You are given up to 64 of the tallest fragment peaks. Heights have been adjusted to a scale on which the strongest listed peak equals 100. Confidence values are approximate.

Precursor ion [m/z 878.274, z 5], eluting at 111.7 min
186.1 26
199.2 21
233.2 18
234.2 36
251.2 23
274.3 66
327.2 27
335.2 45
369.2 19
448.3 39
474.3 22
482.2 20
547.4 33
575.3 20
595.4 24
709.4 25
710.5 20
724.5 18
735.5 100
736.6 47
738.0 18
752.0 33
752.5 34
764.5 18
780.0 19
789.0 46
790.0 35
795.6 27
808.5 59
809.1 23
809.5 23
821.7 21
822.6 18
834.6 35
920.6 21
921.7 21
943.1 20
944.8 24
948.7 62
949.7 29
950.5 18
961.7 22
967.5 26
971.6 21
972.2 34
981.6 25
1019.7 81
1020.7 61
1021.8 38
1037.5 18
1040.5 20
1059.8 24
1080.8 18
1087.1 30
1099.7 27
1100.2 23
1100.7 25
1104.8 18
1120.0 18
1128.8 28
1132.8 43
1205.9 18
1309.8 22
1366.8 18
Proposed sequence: LLSH[+57.0215]SLLVTLAC[+57.0215]HLPNDFTPAVHASLDKFLANVSTVLTSK (0.35); alternatively something unlisted (0.65)
Precursor neutral mass: 4386.334 Da
Assignments: 735.5 is y7, 1019.7 is y10, 274.3 is y5^2, 948.7 is y9, 1020.7 is y10+i, 808.5 is b14^2, 736.6 is y7+i, 335.2 is y3, 1132.8 is y11, 448.3 is y4, 234.2 is y2, 834.6 is y8, 752.0 is b13^2, 547.4 is y5, 949.7 is y9+i, 1099.7 is y21^2, 595.4 is b5, 821.7 is b7, 199.2 is a2, 971.6 is b17^2, 920.6 is b8, 1205.9 is b11

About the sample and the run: Cleavage enzyme: trypsin. Tandem mass spectra were obtained by HCD. MS2 resolution: low (0.5 m/z tolerance).